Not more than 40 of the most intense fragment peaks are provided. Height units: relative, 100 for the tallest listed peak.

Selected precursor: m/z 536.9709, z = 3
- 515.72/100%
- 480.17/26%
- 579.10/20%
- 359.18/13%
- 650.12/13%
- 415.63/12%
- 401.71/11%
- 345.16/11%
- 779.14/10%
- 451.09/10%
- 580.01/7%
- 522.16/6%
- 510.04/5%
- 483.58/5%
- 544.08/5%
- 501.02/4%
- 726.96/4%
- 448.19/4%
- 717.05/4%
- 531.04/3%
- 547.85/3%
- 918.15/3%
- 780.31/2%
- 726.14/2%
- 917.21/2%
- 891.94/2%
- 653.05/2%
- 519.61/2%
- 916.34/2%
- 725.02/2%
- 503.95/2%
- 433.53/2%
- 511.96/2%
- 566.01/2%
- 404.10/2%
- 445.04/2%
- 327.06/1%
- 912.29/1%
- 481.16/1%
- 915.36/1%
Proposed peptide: (tmtpro)-AM(ox)GHIEAGAK(tmtpro) [0.98]
Modified residues: a TMTpro tag on the N-terminus, oxidation on M2 and a TMTpro tag on K10
Elemental formula: C57[13C]14H119N15[15N]4O20S
Cleavages seen: 6 of 9
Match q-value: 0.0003
Stretches of unproven order: A1-H4
Fragment matches: b(4)++ (359.18) | b(5)++ (415.63) | y(1) (451.09) | b(6)++ (480.17) | b(7)++ (515.72) | y(2) (522.16) | y(3) (579.10) | y(4) (650.12) | b(4) (717.05) | y(5) (779.14) | y(5) iso1 (780.31)

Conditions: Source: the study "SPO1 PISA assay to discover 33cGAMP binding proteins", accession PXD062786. Taxonomy: Bacillus phage SPO1. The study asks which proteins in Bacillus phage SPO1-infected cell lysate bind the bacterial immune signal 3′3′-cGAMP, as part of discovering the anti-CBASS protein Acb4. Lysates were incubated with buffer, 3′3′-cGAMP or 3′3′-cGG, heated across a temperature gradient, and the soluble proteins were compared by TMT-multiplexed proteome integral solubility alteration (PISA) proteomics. Sample details: material: phage-infected cell lysate; extract: soluble protein after heat treatment (PISA); multiplexed conditions: buffer control, 3′3′-cGAMP 200 µM, 3′3′-cGG 200 µM; heat gradient 48–58 °C. Protease: trypsin. Measured on Orbitrap Eclipse (CID). The fragment scans are low resolution (about ±0.5 m/z).